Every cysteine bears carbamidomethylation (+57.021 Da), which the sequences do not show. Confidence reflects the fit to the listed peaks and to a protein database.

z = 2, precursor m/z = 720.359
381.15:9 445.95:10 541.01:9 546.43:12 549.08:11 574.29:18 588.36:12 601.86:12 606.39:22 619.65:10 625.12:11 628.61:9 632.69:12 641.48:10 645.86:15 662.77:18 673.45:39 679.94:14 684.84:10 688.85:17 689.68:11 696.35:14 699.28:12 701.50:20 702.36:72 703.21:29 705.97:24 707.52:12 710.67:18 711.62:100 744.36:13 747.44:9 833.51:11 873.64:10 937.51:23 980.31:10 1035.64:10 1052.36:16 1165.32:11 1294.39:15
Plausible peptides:
1. DISGGEHAVADLQK	near certain, 99%
Molecular formula: C60H98N18O23 | Calculated monoisotopic mass: 1438.7052 Da | Intensity explained: 37% | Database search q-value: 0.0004 | Taxon: Ceratopteris richardii | Stretches of unproven order: S3-H7, L12-K14
Peak annotations:
574.29 y5
673.45 y6
744.36 y7
606.39 y12(2+)
662.77 y13(2+)
696.35 b7
937.51 b10
1052.36 b11
711.62 prec-H2O(2+)

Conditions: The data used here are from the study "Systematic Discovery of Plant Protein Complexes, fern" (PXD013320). The material is from Ceratopteris richardii. The sample: run type: fraction series; material: frond extract; extract: native extract, size exclusion chromatography. The enzyme used for digestion was trypsin. Which instrument? Orbitrap Fusion. The fragment scans are low resolution (about ±0.5 m/z).